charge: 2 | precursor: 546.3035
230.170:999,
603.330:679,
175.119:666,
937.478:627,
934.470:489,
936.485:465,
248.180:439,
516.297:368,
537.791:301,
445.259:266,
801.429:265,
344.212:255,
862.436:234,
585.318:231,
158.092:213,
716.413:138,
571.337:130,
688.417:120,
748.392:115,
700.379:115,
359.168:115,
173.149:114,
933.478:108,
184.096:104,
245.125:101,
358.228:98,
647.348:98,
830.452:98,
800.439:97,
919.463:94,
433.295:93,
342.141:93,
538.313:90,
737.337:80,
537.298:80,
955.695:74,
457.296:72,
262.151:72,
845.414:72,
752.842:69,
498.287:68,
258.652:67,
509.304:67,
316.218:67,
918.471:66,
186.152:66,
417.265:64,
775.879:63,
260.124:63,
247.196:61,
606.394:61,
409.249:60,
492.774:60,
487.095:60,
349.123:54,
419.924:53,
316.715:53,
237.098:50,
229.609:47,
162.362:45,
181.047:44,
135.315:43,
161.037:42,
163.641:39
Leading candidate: (+229.16)-NTASLNSR
Confidence: very strong, 99%
Calculated mass: 1090.5934 Da
Mass error: -0.8 ppm
Bonds covered: 7 of 7
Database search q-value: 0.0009
Source protein: Krev interaction trapped protein 1 (KRIT1, O00522)
Taxon: Homo sapiens
Observed mass: 1090.592 Da
Peak labels: 158.092 y(1)-NH3, 175.119 y(1), 230.170 whole tag, 245.125 y(2)-NH3, 260.124 internal TAS, 262.151 y(2), 316.218 a(1), 344.212 b(1), 359.168 y(3)-NH3, 417.265 a(2), 445.259 b(2), 498.287 b(3)-H2O, 516.297 b(3), 537.298 p-H2O++, 537.791 p-NH3++, 585.318 b(4)-H2O, 603.330 b(4), 647.348 y(6), 688.417 a(5), 716.413 b(5), 748.392 y(7), 830.452 b(6)

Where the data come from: Organism of origin: Homo sapiens. Experimental condition: material: lung tissue; clinical group: never-smoker lung adenocarcinoma without EGFR or ALK alteration; extract: tryptic peptides, high-pH reversed-phase fraction, global proteome; fraction: 6. Digest: trypsin. MS instrument: Q Exactive | fragmentation: HCD.